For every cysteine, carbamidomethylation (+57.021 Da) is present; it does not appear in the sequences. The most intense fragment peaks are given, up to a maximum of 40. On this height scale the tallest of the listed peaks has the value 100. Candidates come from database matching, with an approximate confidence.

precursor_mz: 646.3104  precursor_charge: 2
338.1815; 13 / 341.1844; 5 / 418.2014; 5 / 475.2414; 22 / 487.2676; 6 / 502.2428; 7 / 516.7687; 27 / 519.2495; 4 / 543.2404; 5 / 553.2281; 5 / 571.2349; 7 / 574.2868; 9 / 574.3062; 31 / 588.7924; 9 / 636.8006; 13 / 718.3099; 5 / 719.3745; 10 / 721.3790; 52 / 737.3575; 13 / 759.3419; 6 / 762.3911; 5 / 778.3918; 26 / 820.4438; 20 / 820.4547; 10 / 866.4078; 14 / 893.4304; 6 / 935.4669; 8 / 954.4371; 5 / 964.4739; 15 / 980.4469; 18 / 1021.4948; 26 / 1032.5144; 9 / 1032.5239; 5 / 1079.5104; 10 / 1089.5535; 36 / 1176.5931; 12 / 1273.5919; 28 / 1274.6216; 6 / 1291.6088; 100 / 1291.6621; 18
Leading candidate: DSGPDVFVHYR - very high
Chemical formula: C58H82N16O18
Theoretical neutral mass: 1290.5993 Da
Intensity explained: 57%
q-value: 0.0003
Neutral mass: 1290.606 Da
Ions assigned:
  338.1815 y2
  475.2414 y3
  516.7687 y8^2
  543.2404 a6
  553.2281 b6-H2O
  571.2349 b6
  574.3062 y4
  588.7924 y10^2
  718.3099 b7
  721.3790 y5
  820.4438 y6
  935.4669 y7
  954.4371 b9
  1032.5239 y8
  1089.5535 y9
  1176.5931 y10
  1291.6088 parent

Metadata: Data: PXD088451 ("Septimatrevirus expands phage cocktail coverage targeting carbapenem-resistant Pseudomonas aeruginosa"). Digestion: trypsin. The measurements were made on timsTOF HT.